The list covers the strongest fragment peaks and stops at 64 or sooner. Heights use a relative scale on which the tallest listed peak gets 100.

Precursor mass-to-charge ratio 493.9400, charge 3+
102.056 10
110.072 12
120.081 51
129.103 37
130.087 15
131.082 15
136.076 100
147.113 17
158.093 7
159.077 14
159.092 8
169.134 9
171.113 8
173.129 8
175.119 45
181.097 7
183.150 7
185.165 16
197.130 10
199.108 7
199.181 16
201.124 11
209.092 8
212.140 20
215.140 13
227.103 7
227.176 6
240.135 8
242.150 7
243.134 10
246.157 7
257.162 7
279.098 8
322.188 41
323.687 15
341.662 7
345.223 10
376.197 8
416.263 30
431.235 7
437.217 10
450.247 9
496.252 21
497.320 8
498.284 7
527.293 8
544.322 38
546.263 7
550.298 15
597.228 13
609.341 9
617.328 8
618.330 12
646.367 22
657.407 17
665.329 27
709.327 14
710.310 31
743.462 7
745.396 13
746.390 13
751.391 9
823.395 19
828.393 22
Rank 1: TDHQDILLQAVAR
Chance of being right: 99%
Also possible: none
Modified residues: none | Calculated mass: 1478.7841 Da | Mass error: +9.5 ppm | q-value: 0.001 | Protein: Predicted gene 45194 (Gm45194, A0A140LJG2) | Residues: 65-77 | Neutral mass: 1478.798 Da | Residues the ladder does not order: T1-D5
Assignments: {"175.119": "y1", "246.157": "y2", "345.223": "y3", "416.263": "y4", "544.322": "y5", "657.407": "y6", "597.228": "b5", "710.310": "b6", "823.395": "b7", "158.093": "y1-NH3", "527.293": "y5-NH3", "242.150": "internal AVA", "110.072": "imm(H)"}

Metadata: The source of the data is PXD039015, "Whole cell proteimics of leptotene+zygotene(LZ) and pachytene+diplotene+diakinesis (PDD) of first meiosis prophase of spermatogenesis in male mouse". The material is from Mus musculus. Digestion enzyme: trypsin. Measured on Q Exactive Plus (HCD).